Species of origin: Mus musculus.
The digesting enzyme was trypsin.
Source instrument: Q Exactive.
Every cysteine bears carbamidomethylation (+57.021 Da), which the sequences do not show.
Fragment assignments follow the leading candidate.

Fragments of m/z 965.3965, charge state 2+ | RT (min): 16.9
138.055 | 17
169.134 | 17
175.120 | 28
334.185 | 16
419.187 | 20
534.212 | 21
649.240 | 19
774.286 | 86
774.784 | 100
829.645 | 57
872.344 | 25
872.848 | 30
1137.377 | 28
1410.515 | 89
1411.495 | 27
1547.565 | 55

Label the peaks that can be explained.
mz,ion
175.120,y1+
419.187,y3+
534.212,y4+
649.240,y5+
1137.377,y9+
1410.515,y11+
1547.565,y12+
774.286,y12++
872.344,y14++
334.185,int. PVH
774.784,y12++ M+1
872.848,y14++ M+1

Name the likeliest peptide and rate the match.
VSPVHCLDEEDDDEDR
Probability: 0.99
Alternatives: none found

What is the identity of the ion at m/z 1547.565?
The signal at m/z 1547.565 corresponds to y12+, namely the last 12 residues (HCLDEEDDDEDR), charge 1+.